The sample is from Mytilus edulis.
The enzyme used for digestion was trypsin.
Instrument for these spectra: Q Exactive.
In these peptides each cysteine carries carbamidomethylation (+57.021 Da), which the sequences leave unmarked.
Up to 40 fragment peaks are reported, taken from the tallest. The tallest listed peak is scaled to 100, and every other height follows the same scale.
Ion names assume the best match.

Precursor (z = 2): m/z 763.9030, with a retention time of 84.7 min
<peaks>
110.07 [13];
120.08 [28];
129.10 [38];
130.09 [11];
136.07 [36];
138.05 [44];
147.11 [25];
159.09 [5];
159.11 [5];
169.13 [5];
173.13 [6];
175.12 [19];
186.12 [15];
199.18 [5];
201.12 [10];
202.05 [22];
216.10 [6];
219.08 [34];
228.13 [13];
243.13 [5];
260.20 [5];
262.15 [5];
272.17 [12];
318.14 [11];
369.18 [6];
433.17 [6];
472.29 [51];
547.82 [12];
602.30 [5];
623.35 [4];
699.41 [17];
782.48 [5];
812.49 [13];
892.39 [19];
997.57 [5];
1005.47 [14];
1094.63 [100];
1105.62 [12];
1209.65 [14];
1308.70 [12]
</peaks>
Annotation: 173.13 int IS-CO; 175.12 y1; 201.12 int IS; 219.08 b2; 228.13 int IN; 262.15 y2; 318.14 b3; 369.18 b4-CH4SO; 433.17 b4; 472.29 y4; 547.82 y10++; 623.35 int PGQINI; 699.41 y6; 812.49 y7; 997.57 y9; 1094.63 y10; 1209.65 y11; 1308.70 y12
Ranking:
1. AM(ox)VDPGQINIPISR	99%
Matched intensity: 50% | Bonds covered: 9 of 13 | Precursor neutral mass: 1525.791 Da | Order taken from the database: A1-M2, G6-Q7, N9-I10, P11-I12